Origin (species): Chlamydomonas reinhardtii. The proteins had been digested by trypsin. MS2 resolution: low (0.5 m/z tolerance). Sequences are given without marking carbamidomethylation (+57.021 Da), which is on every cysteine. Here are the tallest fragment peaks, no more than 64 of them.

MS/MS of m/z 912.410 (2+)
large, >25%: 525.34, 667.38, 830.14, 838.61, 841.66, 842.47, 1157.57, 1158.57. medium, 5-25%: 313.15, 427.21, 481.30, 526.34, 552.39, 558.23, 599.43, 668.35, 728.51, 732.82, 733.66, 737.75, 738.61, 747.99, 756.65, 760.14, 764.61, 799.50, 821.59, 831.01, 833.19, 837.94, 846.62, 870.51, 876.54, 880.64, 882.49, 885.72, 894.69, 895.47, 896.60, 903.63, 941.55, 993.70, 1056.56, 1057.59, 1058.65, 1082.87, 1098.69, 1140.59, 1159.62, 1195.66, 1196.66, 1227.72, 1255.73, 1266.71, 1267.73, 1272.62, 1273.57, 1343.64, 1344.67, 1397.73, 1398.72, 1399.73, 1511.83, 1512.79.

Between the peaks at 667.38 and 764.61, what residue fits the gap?
A gap of 97.23 fits proline (P), residue mass 97.05.

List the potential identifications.
1. AAPQIADPGKDMAMNFM(ox) (high, 99%)

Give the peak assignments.
y2 = 313.15; y3 = 427.21; y4 = 558.23; y10 = 1157.57; y11 = 1272.62; y12 = 1343.64; y15 2+ = 841.66; b5 = 481.30; b6 = 552.39; b7 = 667.38; b8 = 764.61; b9 = 821.59; b12 = 1195.66; b13 = 1266.71; b14 = 1397.73; b15 = 1511.83; b15 2+ = 756.65; b16 2+ = 830.14; precursor-H2O 2+ = 903.63; b7 iso1 = 668.35; y10 iso1 = 1158.57; b12 iso1 = 1196.66; b13 iso1 = 1267.73; y11 iso1 = 1273.57; y12 iso1 = 1344.67; b14 iso1 = 1398.72; b15 iso1 = 1512.79

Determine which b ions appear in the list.
b5, b6, b7, b8, b9, b12, b13, b14, b15 and b16.

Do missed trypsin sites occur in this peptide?
The peptide has 1, after K10.